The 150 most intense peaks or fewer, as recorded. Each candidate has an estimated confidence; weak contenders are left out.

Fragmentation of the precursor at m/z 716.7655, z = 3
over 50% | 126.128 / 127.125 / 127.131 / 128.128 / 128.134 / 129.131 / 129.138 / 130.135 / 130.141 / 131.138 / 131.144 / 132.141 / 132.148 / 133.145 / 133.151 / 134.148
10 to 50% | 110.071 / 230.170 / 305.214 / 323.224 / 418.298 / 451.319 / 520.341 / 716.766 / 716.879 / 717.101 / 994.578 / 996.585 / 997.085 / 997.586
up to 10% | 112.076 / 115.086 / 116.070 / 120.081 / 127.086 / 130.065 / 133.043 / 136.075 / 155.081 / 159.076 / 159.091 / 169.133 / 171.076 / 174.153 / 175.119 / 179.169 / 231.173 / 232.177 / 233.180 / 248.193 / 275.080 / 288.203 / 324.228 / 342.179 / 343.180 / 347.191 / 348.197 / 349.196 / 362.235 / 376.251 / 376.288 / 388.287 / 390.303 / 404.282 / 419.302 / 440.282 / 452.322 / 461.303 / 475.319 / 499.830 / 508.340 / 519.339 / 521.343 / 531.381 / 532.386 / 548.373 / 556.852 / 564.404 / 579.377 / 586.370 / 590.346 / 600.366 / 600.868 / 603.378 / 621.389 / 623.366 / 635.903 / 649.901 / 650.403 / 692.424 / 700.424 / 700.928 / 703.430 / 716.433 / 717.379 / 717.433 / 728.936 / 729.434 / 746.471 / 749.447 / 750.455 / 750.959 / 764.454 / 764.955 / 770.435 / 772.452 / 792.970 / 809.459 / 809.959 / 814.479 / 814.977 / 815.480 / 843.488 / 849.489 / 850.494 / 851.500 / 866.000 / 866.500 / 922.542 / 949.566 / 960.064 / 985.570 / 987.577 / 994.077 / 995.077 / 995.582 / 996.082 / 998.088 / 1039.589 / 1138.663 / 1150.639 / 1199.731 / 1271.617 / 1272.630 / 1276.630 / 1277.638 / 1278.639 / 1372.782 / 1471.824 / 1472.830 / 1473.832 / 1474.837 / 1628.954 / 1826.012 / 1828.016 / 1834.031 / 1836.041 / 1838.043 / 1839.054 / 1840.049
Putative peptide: (+304.21)-LLK(+304.21)ITGC(+47.98)ASPGK(+304.21) - likely
Measured neutral mass: 2147.275 Da
Fragment assignments: 451.319 is y1, 508.340 is y2, 692.424 is y4, 809.459 is y10^2, 866.000 is y11^2, 418.298 is b1, 531.381 is b2, 728.936 is b8^2, 772.452 is b9^2, 849.489 is b11^2, 390.303 is a1, 716.766 is precursor^3, 305.214 is cleaved tag, 126.128 is reporter, 127.125 is reporter, 127.131 is reporter, 128.128 is reporter, 128.134 is reporter, 129.131 is reporter, 129.138 is reporter, 130.135 is reporter, 130.141 is reporter, 131.138 is reporter, 131.144 is reporter, 132.141 is reporter, 132.148 is reporter, 133.145 is reporter, 133.151 is reporter, 134.148 is reporter, 419.302 is b1 13C, 452.322 is y1 13C, 532.386 is b2 13C, 717.101 is precursor^3 13C, 717.433 is precursor^3 13C2, 729.434 is b8^2 13C, 809.959 is y10^2 13C, 866.500 is y11^2 13C

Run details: This one is from Homo sapiens. For digestion, trypsin was used. The instrument in this experiment was Orbitrap Exploris 480; ions were fragmented by HCD.